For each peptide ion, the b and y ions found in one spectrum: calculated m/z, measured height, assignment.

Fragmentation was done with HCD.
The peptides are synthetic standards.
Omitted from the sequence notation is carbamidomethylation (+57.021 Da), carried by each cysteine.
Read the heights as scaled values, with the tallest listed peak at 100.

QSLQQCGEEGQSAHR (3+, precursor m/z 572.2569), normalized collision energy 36
156.593 3 y2^2+
175.119 43 y1
192.111 2 y3^2+
216.098 14 b2
235.627 6 y4^2+
312.178 26 y2
328.167 8 y6^2+
329.182 23 b3
383.215 25 y3
392.688 6 y7^2+
457.241 10 b4
470.247 72 y4
485.720 10 y9^2+
565.736 15 y10^2+
585.299 5 b5
598.306 21 y5
655.327 100 y6
784.370 72 y7
802.351 3 b7
913.412 27 y8
970.434 35 y9
1130.464 20 y10
1258.523 5 y11

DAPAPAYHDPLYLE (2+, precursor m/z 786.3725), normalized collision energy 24
148.060 16 y1
187.071 6 b2
261.145 96 y2
284.124 37 b3
355.161 31 b4
424.208 18 y3
452.214 1 b5
518.230 2 b10^2+
523.251 1 b6
560.769 7 y9^2+
574.772 11 b11^2+
609.295 27 y10^2+
634.345 9 y5
656.304 74 b12^2+
686.314 2 b7
693.340 100 y12^2+
712.846 43 b13^2+
728.859 3 y13^2+
749.372 3 y6
823.373 3 b8
886.430 5 y7
938.400 7 b9
1035.453 1 b10
1049.494 3 y8
1120.531 5 y9
1148.537 38 b11
1217.584 55 y10
1288.621 6 y11
1311.600 45 b12
1385.674 4 y12
1424.684 2 b13

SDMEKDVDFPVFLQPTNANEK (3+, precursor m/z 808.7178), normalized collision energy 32
147.113 11 y1
276.155 3 y2
387.193 17 y7^2+
390.198 9 y3
461.235 7 y4
463.149 4 b4
534.221 5 b9^2+
575.278 8 y5
582.747 16 b10^2+
632.282 3 b11^2+
676.326 10 y6
706.271 4 b6
773.379 100 y7
805.340 8 b7
901.437 9 y8
1014.521 12 y9
1067.435 46 b9
1161.590 13 y10
1263.556 24 b11
1410.625 6 b12

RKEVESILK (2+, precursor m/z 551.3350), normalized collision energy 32
147.113 78 y1
260.197 66 y2
285.203 3 b2
321.682 2 b5^2+
365.198 11 b6^2+
373.281 3 y3
414.246 6 b3
421.740 35 b7^2+
460.313 14 y4
478.282 8 b8^2+
513.314 3 b4
642.357 27 b5
688.424 2 y6
729.389 28 b6
842.473 100 b7
945.562 5 y8
955.557 76 b8

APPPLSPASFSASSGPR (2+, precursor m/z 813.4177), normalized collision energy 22
169.097 12 b2
266.150 5 b3
363.203 1 b4
476.287 3 b5
563.319 9 b6
661.326 1 y7
729.373 100 y15^2+
777.899 26 y16^2+
1063.517 16 y11
1123.578 1 b12
1150.549 3 y12
1360.686 6 y14
1457.738 20 y15

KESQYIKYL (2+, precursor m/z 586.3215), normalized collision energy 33
132.102 9 y1
237.121 1 b4^2+
258.145 14 b2
295.165 100 y2
318.653 1 b5^2+
345.177 5 b3
423.260 49 y3
473.235 12 b4
520.774 44 b8^2+
536.344 7 y4
636.299 32 b5
699.408 4 y5
749.383 75 b6
827.466 1 y6
877.478 38 b7
914.498 9 y7
1040.541 2 b8
1043.541 7 y8

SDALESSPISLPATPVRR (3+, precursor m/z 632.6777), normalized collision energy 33
175.119 11 y1
203.066 43 b2
274.103 65 b3
387.187 6 b4
398.743 9 y7^2+
455.285 3 y8^2+
498.801 5 y9^2+
527.341 4 y4
603.870 48 y11^2+
647.385 27 y12^2+
690.902 100 y13^2+
699.426 2 y6
755.423 98 y14^2+
796.479 15 y7
811.965 37 y15^2+
847.483 17 y16^2+
996.595 2 y9